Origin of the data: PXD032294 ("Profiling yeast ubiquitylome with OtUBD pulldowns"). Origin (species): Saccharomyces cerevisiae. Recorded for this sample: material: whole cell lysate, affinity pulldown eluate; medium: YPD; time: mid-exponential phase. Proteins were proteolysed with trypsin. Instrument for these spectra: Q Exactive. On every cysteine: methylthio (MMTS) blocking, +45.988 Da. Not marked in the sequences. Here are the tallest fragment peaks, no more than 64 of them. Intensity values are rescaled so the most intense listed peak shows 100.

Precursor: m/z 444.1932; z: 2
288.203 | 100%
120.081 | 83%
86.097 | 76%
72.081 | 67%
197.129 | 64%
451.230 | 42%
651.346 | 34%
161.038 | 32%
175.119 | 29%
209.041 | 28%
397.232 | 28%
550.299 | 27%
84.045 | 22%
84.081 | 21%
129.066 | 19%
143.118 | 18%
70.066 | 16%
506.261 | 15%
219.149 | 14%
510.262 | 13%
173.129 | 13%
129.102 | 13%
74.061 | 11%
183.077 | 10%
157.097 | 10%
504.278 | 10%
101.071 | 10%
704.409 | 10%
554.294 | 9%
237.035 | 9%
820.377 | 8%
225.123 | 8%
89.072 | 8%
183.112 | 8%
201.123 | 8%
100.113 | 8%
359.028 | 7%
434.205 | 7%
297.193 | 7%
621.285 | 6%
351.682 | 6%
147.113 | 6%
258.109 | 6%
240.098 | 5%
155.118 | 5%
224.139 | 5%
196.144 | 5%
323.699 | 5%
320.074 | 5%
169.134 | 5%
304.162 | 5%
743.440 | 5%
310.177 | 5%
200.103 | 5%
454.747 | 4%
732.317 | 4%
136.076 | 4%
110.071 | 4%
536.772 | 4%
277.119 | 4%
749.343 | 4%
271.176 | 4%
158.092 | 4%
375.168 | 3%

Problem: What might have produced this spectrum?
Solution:
1. SCTVFER (99%)

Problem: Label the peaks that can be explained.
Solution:
mz,ion
175.119,y1+
304.162,y2+
451.230,y3+
550.299,y4+
651.346,y5+
237.035,b2+
158.092,y1-NH3+
434.205,y3-NH3+
320.074,b3-H2O+
209.041,a2+
72.081,Imm-V
74.061,Imm-T
84.045,Imm-E-H2O
120.081,Imm-F